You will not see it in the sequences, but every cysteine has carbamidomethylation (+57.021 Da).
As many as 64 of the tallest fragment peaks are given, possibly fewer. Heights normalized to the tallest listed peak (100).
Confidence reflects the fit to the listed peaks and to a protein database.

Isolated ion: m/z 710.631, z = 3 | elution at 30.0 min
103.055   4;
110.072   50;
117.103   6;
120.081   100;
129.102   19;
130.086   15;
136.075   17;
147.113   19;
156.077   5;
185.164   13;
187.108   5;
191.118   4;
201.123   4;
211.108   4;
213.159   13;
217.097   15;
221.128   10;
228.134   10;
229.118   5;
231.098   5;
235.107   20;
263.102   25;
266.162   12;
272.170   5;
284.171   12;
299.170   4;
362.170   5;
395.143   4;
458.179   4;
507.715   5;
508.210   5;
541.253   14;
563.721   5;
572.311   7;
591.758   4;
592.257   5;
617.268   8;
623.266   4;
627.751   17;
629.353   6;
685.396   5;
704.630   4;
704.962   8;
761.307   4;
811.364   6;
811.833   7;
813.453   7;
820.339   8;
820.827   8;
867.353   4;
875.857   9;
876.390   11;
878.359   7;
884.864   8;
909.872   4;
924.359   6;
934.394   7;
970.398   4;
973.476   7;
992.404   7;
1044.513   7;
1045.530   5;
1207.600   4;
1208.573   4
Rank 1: FDVETQQGVPDYTAPCHK with a calcium ion in place of two protons (+37.947 Da); the site is not settled (prob. 0.90)
Matched peaks: 120.081: immonium F, 110.072: immonium H, 263.102: b2, 235.107: a2, 129.102: y1-H2O, 147.113: y1, 136.075: immonium Y, 130.086: y1-NH3, 541.253: y4, 284.171: y2, 266.162: y2-H2O, 876.390: y7, 875.857: y15-H2O 2+, 884.864: y15 2+, 704.962: precursor-NH3 3+, 820.339: y14 2+, 934.394: y16 2+, 992.404: b17 2+, 811.833: y14-NH3 2+, 231.098: int(ET), 362.170: b3, 229.118: int(VE), 592.257: b5, 563.721: y9 2+, 211.108: int(VE-H2O), 201.123: int(VE-CO), 623.266: y16 3+, 704.630: precursor-H2O 3+, 761.307: y13-NH3 2+

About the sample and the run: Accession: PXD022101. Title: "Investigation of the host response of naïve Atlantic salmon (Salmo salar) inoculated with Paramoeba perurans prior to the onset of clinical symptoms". Source organism: Salmo salar. Experimental condition: material: blood serum. Proteins were digested with trypsin. Acquired on Q Exactive with HCD.